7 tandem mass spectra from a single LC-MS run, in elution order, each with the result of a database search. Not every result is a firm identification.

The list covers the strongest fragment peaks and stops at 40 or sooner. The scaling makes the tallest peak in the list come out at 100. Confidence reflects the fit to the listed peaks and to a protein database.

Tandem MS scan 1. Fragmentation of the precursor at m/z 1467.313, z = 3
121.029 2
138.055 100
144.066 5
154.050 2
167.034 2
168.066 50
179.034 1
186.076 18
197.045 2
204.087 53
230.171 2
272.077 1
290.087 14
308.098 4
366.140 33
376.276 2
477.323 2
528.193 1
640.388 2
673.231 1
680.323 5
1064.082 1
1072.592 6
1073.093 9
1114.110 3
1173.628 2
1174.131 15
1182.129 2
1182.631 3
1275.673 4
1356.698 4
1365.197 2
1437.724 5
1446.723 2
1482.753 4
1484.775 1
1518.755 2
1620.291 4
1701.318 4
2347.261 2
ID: [TMT6plex]-TIEQERNASFVYTK[TMT6plex], glycosylated (about 2254 Da of glycan, composition uncertain), taking the precursor as the M+2 isotope peak
ID confidence: fairly high
Not ruled out: n/a
Interpreted peaks: 376.276 y1; 477.323 y2; 640.388 y3; 138.055 oxonium HexNAc fragment; 144.066 oxonium HexNAc fragment; 168.066 oxonium HexNAc-2H2O; 186.076 oxonium HexNAc-H2O; 204.087 oxonium HexNAc; 290.087 oxonium NeuGc-H2O; 308.098 oxonium NeuGc; 366.140 oxonium HexHexNAc; 528.193 oxonium Hex2HexNAc; 1072.592 Y0 2+; 1174.131 Y1 2+; 1275.673 Y2 2+; 1356.698 Y3 2+; 1437.724 Y4 2+; 1518.755 Y5 2+; 2347.261 Y1; 230.171 whole tag; 1073.093 Y0 2+ 13C

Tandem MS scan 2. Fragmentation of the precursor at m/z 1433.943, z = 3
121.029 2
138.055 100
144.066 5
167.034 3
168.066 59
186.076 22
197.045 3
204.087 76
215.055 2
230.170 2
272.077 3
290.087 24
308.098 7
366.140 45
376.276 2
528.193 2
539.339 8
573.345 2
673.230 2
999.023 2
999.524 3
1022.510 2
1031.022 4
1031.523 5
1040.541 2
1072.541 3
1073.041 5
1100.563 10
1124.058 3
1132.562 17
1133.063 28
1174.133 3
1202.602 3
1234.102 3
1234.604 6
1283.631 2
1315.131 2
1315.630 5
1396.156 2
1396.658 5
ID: [TMT6plex]-LTEFTHN[Glycan:HexNAc4Hex5NeuGc2]STM[Oxidation]DYK[TMT6plex] picked at isotope +2
ID confidence: fairly high
Not ruled out: n/a
Modified residues: a TMT 6/10/11-plex tag on the N-terminus, an N-glycan of composition HexNAc4Hex5NeuGc2 on N7, oxidation on M10 and a TMT 6/10/11-plex tag on K13
Elemental formula: C169[13C]8H279N25[15N]2O92S
Cleavages seen: 4 of 12
Protein: Complement factor H (Cfh, P06909)
Interpreted peaks: 376.276 y1; 539.339 y2; 573.345 b3; 1072.541 b7; 138.055 oxonium HexNAc fragment; 144.066 oxonium HexNAc fragment; 168.066 oxonium HexNAc-2H2O; 186.076 oxonium HexNAc-H2O; 204.087 oxonium HexNAc; 290.087 oxonium NeuGc-H2O; 308.098 oxonium NeuGc; 366.140 oxonium HexHexNAc; 528.193 oxonium Hex2HexNAc; 1031.022 Y0 2+; 1132.562 Y1 2+; 1234.102 Y2 2+; 1315.131 Y3 2+; 1396.156 Y4 2+; 230.170 whole tag; 1031.523 Y0 2+ 13C; 1133.063 Y1 2+ 13C; 1234.604 Y2 2+ 13C; 1315.630 Y3 2+ 13C; 1396.658 Y4 2+ 13C

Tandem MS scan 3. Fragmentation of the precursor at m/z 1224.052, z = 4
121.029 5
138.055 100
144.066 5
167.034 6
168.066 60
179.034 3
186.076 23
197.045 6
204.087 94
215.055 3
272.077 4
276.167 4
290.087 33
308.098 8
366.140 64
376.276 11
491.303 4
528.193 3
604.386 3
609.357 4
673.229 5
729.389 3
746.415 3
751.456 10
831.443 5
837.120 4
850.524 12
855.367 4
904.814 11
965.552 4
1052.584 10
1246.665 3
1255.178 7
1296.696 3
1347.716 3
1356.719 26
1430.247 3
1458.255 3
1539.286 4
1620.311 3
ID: no confident match

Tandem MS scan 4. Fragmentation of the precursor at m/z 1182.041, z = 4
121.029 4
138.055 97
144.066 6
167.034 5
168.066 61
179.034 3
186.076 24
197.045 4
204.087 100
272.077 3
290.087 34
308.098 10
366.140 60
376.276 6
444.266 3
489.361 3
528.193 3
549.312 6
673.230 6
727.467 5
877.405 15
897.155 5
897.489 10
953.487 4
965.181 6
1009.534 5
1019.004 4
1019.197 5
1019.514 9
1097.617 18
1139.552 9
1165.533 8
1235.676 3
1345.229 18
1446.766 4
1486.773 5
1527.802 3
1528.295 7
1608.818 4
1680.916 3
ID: unknown

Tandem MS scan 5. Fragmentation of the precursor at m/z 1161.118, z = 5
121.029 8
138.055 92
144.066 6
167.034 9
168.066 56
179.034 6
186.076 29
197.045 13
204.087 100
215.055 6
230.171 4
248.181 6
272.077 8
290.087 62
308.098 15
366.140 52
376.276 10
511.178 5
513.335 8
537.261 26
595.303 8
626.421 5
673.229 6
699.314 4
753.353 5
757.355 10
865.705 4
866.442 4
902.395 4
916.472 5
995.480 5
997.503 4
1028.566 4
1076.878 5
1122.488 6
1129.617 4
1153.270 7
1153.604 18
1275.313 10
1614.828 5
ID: unidentified

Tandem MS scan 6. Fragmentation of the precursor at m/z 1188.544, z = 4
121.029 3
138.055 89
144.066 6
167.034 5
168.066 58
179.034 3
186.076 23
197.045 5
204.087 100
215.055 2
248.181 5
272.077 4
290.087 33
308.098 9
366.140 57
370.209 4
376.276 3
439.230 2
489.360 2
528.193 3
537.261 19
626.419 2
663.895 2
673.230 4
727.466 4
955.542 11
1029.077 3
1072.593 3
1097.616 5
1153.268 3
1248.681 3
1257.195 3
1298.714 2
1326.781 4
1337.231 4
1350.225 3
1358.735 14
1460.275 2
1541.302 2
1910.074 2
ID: not identified

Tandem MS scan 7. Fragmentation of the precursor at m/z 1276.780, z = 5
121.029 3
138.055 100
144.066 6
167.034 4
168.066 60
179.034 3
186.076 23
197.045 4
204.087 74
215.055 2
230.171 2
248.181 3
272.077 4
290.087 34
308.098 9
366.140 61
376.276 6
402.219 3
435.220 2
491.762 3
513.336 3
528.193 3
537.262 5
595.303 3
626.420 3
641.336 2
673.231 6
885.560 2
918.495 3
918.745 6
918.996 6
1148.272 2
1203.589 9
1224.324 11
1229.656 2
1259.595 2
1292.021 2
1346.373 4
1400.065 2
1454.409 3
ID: unassigned

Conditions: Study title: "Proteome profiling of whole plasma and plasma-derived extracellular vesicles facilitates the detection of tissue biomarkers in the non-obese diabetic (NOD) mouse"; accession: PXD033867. Species sampled: Mus musculus. Sample details: strain: NOD; fraction: HiRIEF fraction 01. Digest: trypsin. Which instrument and fragmentation? Q Exactive HF and HCD.